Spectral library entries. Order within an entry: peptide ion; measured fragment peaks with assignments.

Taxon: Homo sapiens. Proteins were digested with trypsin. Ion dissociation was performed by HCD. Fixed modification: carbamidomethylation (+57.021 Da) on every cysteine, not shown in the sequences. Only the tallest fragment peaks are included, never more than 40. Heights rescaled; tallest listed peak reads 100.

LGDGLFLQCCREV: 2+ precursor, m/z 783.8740
> 1111.501	100 <y8>
> 964.432	78 <y7>
> 851.345	64 <y6>
> 723.289	41 <y5>
> 428.250	35 <a5>
> 343.161	29 <b4>
> 315.166	21 <a4>
> 286.139	19 <b3>
> 878.049	18
> 244.165	15
> 120.078	15 <F immonium>
> 129.099	15
> 878.247	15
> 877.849	15
> 563.260	14 <y4>
> 200.135	13
> 171.109	12
> 136.072	12
> 1281.610	11 <y10>
> 318.180	11 <int(GLF)>
> 575.318	10 <a6>
> 147.109	10
> 878.445	10
> 894.461	10
> 1009.000	10
> 310.176	10
> 325.150	9 <b4-H2O>
> 456.247	9 <b5>
> 411.225	9
> 297.155	9
> 834.317	8 <y6-NH3>
> 110.069	8
> 1224.583	8 <y9>
> 1043.509	8
> 858.443	8
> 603.316	8 <b6>
> 558.295	7
> 490.229	7
> 410.241	7
> 403.230	7 <y3>
Certainty: near certain, 99%

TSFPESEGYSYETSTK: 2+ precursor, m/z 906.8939
> 739.318	100 <y13++>
> 120.081	93 <F immonium>
> 1477.629	51 <y13>
> 1251.533	45 <y11>
> 227.102	37 <int(PE)>
> 812.853	34 <y14++>
> 1035.463	31 <y9>
> 318.144	26 <b3-H2O>
> 815.379	21 <y7>
> 199.107	21 <int(PE-CO)>
> 1170.588	19
> 730.313	16 <y13-H2O++>
> 1380.578	16 <y12>
> 171.076	15 <b2-H2O>
> 189.087	15 <b2>
> 1164.498	14 <y10>
> 1298.637	14
> 436.242	14 <y4>
> 671.378	11
> 303.112	11
> 314.135	11 <int(PES)>
> 443.177	10 <int(PESE)>
> 374.179	10
> 565.277	9 <y5>
> 978.431	9 <y8>
> 129.102	9 <y1-H2O>
> 1411.702	8
> 1183.622	8
> 728.337	7 <y6>
> 1438.738	7
> 356.154	6
> 147.112	6 <y1>
> 161.092	6 <a2>
> 248.161	6 <y2>
> 1362.553	5 <y12-H2O>
> 335.192	5 <y3>
> 120.089	5
> 425.167	5
> 296.126	5 <int(PES-H2O)>
> 663.265	5 <int(PESEGY)>
Certainty: near certain, 99%

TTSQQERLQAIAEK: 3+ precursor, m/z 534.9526
> 700.877	100 <y12++>
> 130.086	62 <y1-NH3>
> 175.107	46 <a2>
> 147.113	33 <y1>
> 129.102	30 <y1-H2O>
> 136.076	26
> 203.102	26 <b2>
> 593.333	25 <y10++>
> 347.192	22 <y3>
> 120.081	20
> 157.097	20
> 751.401	18 <y13++>
> 514.273	17
> 657.362	15 <y11++>
> 185.092	13 <b2-H2O>
> 258.144	12 <y2-H2O>
> 893.437	12
> 529.303	11 <y9++>
> 1054.567	11
> 110.071	11
> 102.055	10 <E immonium>
> 276.157	10 <y2>
> 489.262	10
> 112.076	8
> 648.852	8 <y11-NH3++>
> 1125.595	8
> 101.071	8 <Q immonium>
> 1254.646	8
> 570.776	8
> 718.391	8
> 159.076	8
> 191.082	7
> 471.242	7
> 692.371	7 <y12-NH3++>
> 531.320	7
> 216.097	7 <int(SQ)>
> 941.473	6
> 141.065	6
> 584.822	6 <y10-NH3++>
> 266.124	6
Certainty: near certain, 99%

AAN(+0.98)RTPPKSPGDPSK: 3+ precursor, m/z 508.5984
> 331.197	100 <y3>
> 152.057	86
> 112.051	82
> 136.062	68
> 600.299	47 <y6>
> 597.299	35 <b12++>
> 129.102	31 <y1-H2O>
> 462.750	29 <b9++>
> 687.335	27 <y7>
> 515.263	25 <b5>
> 270.108	24 <int(PGD)>
> 306.658	24 <b6++>
> 300.653	24 <y6++>
> 147.112	23 <y1>
> 837.451	22 <b8>
> 115.087	17 <a2>
> 503.246	17 <y5>
> 234.145	16 <y2>
> 330.059	15
> 726.389	14
> 444.739	14
> 130.087	13 <y1-NH3>
> 357.142	13 <int(SPGD)>
> 297.654	12 <b6-H2O++>
> 143.082	11 <b2>
> 341.187	11
> 355.184	11 <b7++>
> 263.059	10
> 497.247	10 <b5-H2O>
> 262.056	10
> 726.872	10 <y14++>
> 588.289	10 <b12-H2O++>
> 128.046	10
> 487.262	10 <a5>
> 284.647	9
> 695.383	9
> 216.135	8 <y2-H2O>
> 313.186	8 <y3-H2O>
> 157.097	8 <y3-H2O++>
> 178.053	8
Certainty: very likely, 95%